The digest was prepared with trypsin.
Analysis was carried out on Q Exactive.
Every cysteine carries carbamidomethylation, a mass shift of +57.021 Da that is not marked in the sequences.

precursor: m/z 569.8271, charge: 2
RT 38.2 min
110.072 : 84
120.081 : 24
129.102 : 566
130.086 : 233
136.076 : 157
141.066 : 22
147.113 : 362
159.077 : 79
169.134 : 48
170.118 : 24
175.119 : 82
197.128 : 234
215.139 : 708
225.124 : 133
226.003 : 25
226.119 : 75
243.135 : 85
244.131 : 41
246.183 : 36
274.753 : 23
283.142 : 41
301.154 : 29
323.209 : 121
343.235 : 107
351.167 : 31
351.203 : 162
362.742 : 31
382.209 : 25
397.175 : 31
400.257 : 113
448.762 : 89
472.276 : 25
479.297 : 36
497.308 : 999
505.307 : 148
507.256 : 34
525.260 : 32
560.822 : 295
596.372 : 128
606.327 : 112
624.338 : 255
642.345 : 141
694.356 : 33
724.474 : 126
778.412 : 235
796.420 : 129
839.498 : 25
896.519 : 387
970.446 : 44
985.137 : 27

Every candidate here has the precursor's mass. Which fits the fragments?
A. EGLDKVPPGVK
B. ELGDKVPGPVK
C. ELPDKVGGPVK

Final answer: B, ELGDKVPGPVK. b and y ions matched in the spectrum: 10 for A, 15 for B and 9 for C.

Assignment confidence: 99%
Peak identities:
m/z 147.11: y1 +K
m/z 246.18: y2 +V
m/z 343.24: y3 +P
m/z 400.26: y4 +G
m/z 497.31: y5 +P
m/z 596.37: y6 +V
m/z 724.47: y7 +K
m/z 362.74: y7^2
m/z 839.50: y8 +D
m/z 896.52: y9 +G
m/z 448.76: y9^2
m/z 505.31: y10^2 +L
m/z 243.14: b2 +EL
m/z 642.35: b6
m/z 796.42: b8 +PG
m/z 129.10: y1-18
m/z 130.09: y1-17
m/z 225.12: b2-18
m/z 397.18: b4-18
m/z 624.34: b6-18
m/z 778.41: b8-18
m/z 215.14: a2
m/z 560.82: parent-18^2
m/z 169.13: VP-28 internal
m/z 197.13: VP internal
m/z 244.13: DK internal
m/z 351.20: VPGP internal